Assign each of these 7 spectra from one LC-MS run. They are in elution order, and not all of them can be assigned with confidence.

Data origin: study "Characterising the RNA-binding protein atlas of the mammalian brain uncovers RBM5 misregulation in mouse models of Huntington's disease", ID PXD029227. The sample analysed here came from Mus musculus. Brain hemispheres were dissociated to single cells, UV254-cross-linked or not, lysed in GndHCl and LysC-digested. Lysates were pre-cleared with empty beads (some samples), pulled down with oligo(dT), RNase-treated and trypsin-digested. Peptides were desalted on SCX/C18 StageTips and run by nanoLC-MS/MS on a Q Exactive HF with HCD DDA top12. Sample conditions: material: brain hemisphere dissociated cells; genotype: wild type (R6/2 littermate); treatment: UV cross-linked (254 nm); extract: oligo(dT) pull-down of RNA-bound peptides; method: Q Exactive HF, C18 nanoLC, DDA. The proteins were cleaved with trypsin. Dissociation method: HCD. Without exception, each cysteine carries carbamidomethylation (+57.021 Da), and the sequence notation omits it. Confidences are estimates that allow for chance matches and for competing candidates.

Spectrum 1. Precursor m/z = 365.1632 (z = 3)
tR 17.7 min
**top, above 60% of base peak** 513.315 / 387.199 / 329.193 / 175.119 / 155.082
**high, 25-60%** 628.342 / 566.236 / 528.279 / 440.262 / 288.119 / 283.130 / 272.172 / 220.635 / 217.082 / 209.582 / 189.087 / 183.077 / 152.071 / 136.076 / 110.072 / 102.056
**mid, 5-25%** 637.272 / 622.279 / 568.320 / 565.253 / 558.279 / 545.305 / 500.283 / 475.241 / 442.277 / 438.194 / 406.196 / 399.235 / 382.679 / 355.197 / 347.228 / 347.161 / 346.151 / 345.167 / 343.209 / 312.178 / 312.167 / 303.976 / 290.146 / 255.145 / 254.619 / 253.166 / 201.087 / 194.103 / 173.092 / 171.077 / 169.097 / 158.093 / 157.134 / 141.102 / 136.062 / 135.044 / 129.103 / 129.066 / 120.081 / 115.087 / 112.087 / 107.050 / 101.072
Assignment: EAEAAM[Dioxidation]FHR (90%)
Chemical formula: C45H68N14O16S
Cleavages seen: 6 of 8
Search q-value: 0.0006
Labelled peaks:
175.119,y1
312.178,y2
622.279,y4
347.161,y5++
382.679,y6++
201.087,b2
158.093,y1-NH3
438.194,y7-H2O++
183.077,b2-H2O
102.056,a1
173.092,a2
110.072,imm(H)
112.087,imm(R-NH3)
120.081,imm(F)

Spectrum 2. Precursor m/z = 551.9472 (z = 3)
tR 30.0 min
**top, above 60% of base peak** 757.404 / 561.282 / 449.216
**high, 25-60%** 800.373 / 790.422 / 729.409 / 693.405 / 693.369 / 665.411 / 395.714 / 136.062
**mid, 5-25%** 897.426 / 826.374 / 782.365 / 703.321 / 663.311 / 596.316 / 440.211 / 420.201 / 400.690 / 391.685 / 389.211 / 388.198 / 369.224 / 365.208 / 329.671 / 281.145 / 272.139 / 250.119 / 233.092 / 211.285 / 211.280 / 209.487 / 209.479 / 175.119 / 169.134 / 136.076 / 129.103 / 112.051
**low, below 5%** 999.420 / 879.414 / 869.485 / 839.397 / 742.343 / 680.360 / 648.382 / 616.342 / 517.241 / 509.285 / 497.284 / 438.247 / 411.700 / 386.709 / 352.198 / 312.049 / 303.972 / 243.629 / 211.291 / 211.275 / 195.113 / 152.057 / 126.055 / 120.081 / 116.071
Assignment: unknown

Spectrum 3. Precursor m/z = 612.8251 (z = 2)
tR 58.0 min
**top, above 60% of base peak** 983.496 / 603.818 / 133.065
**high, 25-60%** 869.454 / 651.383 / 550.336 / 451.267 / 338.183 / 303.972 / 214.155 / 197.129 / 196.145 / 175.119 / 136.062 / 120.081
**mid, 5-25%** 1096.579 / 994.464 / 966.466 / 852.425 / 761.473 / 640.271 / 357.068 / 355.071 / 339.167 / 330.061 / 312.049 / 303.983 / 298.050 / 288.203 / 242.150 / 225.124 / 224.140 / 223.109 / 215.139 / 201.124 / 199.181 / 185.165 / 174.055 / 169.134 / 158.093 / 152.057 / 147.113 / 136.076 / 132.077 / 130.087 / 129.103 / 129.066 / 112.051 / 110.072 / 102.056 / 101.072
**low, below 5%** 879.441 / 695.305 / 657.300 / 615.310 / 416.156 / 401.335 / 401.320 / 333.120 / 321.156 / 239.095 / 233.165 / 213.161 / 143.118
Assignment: QINW[Dioxidation]TVLYR (90%)
Chemical formula: C56H85N15O16
Cleavages seen: 8 of 8
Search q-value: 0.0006
Labelled peaks:
175.119,y1
338.183,y2
451.267,y3
550.336,y4
651.383,y5
869.454,y6
983.496,y7
1096.579,y8
242.150,b2
158.093,y1-NH3
321.156,y2-NH3
852.425,y6-NH3
966.466,y7-NH3
224.140,b2-H2O
225.124,b2-NH3
339.167,b3-NH3
657.300,b5-H2O
101.072,a1
214.155,a2
603.818,parent-H2O++
185.165,int VL-CO
201.124,int TV
213.161,int VL
333.120,int NW[Dioxidation]
136.076,imm(Y)

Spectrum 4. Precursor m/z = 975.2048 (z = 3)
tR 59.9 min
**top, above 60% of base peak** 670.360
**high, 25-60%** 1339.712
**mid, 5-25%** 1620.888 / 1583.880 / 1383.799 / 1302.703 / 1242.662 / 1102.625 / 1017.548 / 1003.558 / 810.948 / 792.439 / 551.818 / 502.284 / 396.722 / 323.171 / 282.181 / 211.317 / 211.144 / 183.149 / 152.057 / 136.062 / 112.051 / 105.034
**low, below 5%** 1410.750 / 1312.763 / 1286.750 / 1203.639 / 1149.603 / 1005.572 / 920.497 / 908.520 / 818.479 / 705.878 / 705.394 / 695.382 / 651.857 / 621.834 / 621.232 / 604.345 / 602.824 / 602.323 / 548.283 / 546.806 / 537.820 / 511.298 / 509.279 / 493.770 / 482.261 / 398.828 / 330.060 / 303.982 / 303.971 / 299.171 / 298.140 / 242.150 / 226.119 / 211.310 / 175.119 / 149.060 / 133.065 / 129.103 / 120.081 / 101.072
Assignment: EAPPPKEGVLGQVPLAPPQPGAPPSPAPAR with an M+1 precursor (90%)
Chemical formula: C133H212N36O38
Cleavages seen: 12 of 29
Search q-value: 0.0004
Labelled peaks:
175.119,y1
511.298,y5
695.382,y7
792.439,y8
396.722,y8++
920.497,y10
1017.548,y11
509.279,y11++
1242.662,y13
621.834,y13++
1339.712,y14
670.360,y14++
1410.750,y15
705.878,y15++
1620.888,y17
810.948,y17++
298.140,b3
1203.639,b12
602.323,b12++
1302.703,b13
651.857,b13++
1583.880,b16
183.149,int PL-CO
211.144,int PL
226.119,int PQ
282.181,int PLA
299.171,int LGQ
323.171,int PPQ
548.283,int PPQPGA
604.345,int PLAPPQ
101.072,imm(Q)
602.824,b12++ iso1

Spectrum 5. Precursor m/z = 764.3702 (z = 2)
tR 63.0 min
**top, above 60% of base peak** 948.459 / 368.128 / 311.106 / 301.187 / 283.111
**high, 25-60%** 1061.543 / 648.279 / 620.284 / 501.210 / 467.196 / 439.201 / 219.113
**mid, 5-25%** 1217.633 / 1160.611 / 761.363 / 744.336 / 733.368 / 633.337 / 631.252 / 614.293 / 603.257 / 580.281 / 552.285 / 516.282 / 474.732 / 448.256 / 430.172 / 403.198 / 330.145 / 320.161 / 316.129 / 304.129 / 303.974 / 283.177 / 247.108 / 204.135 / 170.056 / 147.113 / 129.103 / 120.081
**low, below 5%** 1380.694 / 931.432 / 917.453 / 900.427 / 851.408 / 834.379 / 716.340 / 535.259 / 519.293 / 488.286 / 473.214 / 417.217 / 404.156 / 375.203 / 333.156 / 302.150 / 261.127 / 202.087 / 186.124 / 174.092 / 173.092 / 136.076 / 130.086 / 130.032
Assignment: M[Oxidation]YGVLPW[Dioxidation]NAFPGK (90%)
Chemical formula: C72H102N16O19S
Cleavages seen: 12 of 12
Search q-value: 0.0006
Labelled peaks:
147.113,y1
204.135,y2
301.187,y3
448.256,y4
519.293,y5
633.337,y6
851.408,y7
948.459,y8
474.732,y8++
1061.543,y9
1160.611,y10
1217.633,y11
1380.694,y12
311.106,b2
368.128,b3
467.196,b4
580.281,b5
129.103,y1-H2O
130.086,y1-NH3
186.124,y2-H2O
283.177,y3-H2O
834.379,y7-NH3
931.432,y8-NH3
247.108,b2-CH4SO
304.129,b3-CH4SO
403.198,b4-CH4SO
516.282,b5-CH4SO
283.111,a2
439.201,a4
552.285,a5
219.113,int AF
302.150,int FPG
316.129,int PW[Dioxidation]
320.161,int YGV
333.156,int NAF
404.156,int W[Dioxidation]NA
430.172,int PW[Dioxidation]N
501.210,int PW[Dioxidation]NA
648.279,int PW[Dioxidation]NAF
120.081,imm(F)
136.076,imm(Y)

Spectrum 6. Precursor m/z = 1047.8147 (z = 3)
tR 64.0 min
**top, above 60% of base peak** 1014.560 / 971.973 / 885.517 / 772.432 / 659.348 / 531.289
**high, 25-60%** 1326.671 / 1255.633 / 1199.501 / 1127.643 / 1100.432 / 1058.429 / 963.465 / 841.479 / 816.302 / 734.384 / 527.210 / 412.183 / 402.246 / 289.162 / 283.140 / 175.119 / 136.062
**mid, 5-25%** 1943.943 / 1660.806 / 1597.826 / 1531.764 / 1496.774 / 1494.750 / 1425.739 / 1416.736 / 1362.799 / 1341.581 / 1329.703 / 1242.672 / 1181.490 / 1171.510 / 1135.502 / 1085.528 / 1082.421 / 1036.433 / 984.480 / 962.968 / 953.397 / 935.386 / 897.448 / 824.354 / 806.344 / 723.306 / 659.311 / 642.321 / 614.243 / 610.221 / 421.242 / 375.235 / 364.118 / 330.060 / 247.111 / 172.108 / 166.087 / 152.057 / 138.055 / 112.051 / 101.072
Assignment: VMSEM[Dioxidation]LTEM[Oxidation]VPGQEDSSDLELLQELNR (55%); alternatively VM[Dioxidation]SEMLTEM[Oxidation]VPGQEDSSDLELLQELNR (30%)
The peaks do not settle the modification site.
Labelled peaks (best match):
175.119,y1
289.162,y2
402.246,y3
531.289,y4
659.348,y5
772.432,y6
885.517,y7
1014.560,y8
1127.643,y9
1242.672,y10
1329.703,y11
1416.736,y12
1531.764,y13
1660.806,y14
971.973,y17++
610.221,b5
723.306,b6
824.354,b7
953.397,b8
1100.432,b9
1199.501,b10
642.321,y5-NH3
962.968,y17-H2O++
963.465,y17-NH3++
806.344,b7-H2O
935.386,b8-H2O
1036.433,b9-CH4SO
1082.421,b9-H2O
1135.502,b10-CH4SO
1181.490,b10-H2O
1171.510,a10
247.111,int M[Oxidation]V
283.140,int PGQ
412.183,int PGQE
527.210,int PGQED
614.243,int PGQEDS
101.072,imm(Q)

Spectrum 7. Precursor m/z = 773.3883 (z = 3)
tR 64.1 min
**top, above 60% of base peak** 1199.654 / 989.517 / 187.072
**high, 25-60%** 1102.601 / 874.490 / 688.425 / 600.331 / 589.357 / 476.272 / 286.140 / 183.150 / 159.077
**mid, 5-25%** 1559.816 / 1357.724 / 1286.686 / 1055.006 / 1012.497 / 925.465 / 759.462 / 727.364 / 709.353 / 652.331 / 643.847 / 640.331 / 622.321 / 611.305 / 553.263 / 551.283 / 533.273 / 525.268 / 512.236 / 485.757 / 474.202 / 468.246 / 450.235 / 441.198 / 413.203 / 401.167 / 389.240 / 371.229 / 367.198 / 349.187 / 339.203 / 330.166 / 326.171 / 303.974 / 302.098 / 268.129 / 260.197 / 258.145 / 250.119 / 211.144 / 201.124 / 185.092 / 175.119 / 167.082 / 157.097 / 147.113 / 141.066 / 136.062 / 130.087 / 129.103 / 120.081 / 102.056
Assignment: GEVP[Oxidation]CTVTTASPLDDAVLSELK (70%)
Labelled peaks:
147.113,y1
260.197,y2
389.240,y3
476.272,y4
589.357,y5
688.425,y6
759.462,y7
874.490,y8
989.517,y9
1102.601,y10
1199.654,y11
600.331,y11++
1286.686,y12
643.847,y12++
1357.724,y13
1559.816,y15
187.072,b2
286.140,b3
129.103,y1-H2O
130.087,y1-NH3
371.229,y3-H2O
268.129,b3-H2O
159.077,a2
258.145,a3
157.097,int SP-CO
167.082,int SP-H2O
183.150,int PL-CO
185.092,int SP
201.124,int TV
211.144,int PL
302.098,int DDA
326.171,int PLD
330.166,int LSE
401.167,int DDAV
413.203,int SPLD
441.198,int PLDD
474.202,int VP[Oxidation]CT
512.236,int PLDDA
611.305,int PLDDAV
102.056,imm(E)